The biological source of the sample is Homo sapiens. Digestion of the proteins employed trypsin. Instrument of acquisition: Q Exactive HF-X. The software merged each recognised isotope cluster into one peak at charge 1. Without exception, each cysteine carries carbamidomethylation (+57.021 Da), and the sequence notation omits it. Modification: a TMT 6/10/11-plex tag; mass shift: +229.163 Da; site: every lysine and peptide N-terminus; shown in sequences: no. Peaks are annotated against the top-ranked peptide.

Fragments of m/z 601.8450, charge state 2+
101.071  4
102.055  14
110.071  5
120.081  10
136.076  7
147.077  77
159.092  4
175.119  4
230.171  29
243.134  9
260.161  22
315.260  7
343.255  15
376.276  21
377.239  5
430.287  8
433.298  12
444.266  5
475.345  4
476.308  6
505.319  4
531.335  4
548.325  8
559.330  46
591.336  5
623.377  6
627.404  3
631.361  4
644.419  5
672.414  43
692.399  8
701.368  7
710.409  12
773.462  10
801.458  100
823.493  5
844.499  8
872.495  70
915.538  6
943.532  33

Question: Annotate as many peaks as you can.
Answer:
147.077,y1
260.161,y2
343.255,b1
430.287,b2
559.330,b3
672.414,b4
801.458,b5
872.495,b6
943.532,b7
243.134,y2-NH3
315.260,a1
531.335,a3
644.419,a4
773.462,a5
844.499,a6
915.538,a7
101.071,imm. Q
102.055,imm. E
230.171,intact tag

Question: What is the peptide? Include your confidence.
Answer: LSELEAALQ
Conf.: secure

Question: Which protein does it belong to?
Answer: Keratin, type II cytoskeletal 8 (KRT8, P05787), residues 353 to 361.

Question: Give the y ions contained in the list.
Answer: y1 and y2.

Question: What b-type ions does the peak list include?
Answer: b1, b2, b3, b4, b5, b6 and b7.

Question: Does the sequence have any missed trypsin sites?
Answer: Zero.